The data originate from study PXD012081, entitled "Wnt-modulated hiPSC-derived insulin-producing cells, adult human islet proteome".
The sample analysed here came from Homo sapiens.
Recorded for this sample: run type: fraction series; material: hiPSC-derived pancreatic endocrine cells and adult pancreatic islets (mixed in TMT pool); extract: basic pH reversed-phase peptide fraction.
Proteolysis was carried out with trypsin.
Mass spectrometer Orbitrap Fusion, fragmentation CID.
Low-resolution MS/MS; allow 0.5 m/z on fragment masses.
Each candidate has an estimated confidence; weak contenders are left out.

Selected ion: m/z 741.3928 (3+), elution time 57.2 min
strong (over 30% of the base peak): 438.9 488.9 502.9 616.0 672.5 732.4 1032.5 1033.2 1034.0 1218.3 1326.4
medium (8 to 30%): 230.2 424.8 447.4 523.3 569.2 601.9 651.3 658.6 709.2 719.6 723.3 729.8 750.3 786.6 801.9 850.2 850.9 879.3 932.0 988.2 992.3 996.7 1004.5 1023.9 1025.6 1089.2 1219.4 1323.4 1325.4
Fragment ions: 523.3 [y4], 651.3 [y5], 750.3 [y6], 879.3 [y7], 992.3 [y8], 1218.3 [y10], 438.9 [b3^2+], 1004.5 [b4], 502.9 [b4^2+], 616.0 [b6^2+], 672.5 [b7^2+], 786.6 [b9^2+], 850.2 [b10^2+], 932.0 [b11^2+], 732.4 [y6-18], 1219.4 [y10 isotope]
Likeliest peptide: [TMT6plex]-C[Carbamidomethyl]K[TMT6plex]EQPELEVQYQGR
Confidence: 99%
Runners-up: -
Modified residues: a TMT 6/10/11-plex tag on the N-terminus, carbamidomethylation on C1 and a TMT 6/10/11-plex tag on K2 | Formula: C90[13C]8H158N24[15N]2O30S | Calculated monoisotopic mass: 2221.1567 Da | Precursor mass error: -0.1 ppm | Matched intensity: 50%